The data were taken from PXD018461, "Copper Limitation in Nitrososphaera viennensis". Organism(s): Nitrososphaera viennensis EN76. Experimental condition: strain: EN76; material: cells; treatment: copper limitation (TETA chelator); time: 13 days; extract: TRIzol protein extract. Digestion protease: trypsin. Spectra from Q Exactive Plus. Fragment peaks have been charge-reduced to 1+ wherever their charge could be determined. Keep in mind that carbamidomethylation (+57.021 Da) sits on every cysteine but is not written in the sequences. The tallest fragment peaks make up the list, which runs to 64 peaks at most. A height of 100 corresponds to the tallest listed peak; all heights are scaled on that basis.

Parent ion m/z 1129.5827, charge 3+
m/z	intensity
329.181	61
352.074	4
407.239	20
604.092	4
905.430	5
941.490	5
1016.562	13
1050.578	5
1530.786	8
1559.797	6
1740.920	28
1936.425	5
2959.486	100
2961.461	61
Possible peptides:
- SLQVPLQEAVSNIGNYDRVVWIHTMYTPR (0.60)
Observed mass: 3385.726 Da
Fragment annotation: 2959.486 is y_25, 329.181 is b_3, 905.430 is y_7